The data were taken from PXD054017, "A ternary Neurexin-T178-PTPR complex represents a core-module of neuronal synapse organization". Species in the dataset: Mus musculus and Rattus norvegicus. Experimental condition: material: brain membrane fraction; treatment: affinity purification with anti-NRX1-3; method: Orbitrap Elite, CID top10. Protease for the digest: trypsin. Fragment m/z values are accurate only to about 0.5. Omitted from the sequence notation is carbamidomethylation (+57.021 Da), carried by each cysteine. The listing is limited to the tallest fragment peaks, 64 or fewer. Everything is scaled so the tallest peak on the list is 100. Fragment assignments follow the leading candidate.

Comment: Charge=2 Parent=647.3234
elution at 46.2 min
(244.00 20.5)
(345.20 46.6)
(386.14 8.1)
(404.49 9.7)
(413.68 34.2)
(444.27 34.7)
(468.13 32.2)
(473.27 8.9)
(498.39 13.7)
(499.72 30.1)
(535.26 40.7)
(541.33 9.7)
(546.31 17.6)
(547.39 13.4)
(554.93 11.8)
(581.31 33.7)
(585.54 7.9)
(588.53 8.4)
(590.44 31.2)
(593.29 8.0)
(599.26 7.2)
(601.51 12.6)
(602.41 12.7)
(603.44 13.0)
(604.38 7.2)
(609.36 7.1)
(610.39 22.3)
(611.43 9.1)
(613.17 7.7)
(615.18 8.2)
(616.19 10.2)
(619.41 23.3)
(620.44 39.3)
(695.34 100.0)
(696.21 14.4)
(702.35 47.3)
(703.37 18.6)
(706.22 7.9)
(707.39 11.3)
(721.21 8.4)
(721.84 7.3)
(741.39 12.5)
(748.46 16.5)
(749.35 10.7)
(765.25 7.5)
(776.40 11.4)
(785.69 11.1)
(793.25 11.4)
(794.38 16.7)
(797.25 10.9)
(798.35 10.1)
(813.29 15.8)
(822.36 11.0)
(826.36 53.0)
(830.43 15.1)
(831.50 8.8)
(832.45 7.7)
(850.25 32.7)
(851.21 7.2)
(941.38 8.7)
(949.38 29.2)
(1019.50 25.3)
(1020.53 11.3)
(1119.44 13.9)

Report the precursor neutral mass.
1292.632 Da = 2 × (m/z − 1.00728).

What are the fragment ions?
{"345.20": "y3 +GIR", "444.27": "y4 +V", "581.31": "y5 +H", "695.34": "y7 +GG", "826.36": "y8 +M", "413.68": "y8++", "941.38": "y9 +D", "499.72": "y10++ +G", "535.26": "y11++ +A", "468.13": "b5", "599.26": "b6 +M", "850.25": "b9 +GGH", "949.38": "b10 +V", "1119.44": "b12 +GI", "822.36": "a9", "851.21": "b9 iso1"}

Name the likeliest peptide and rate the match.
{"(pyro)-QIAGDMGGHVGIR": "99%"}

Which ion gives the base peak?
m/z 695.34 is labelled y7, which refers to the last 7 residues (GGHVGIR), charge 1+.

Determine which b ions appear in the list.
b5, b6, b9, b10 and b12.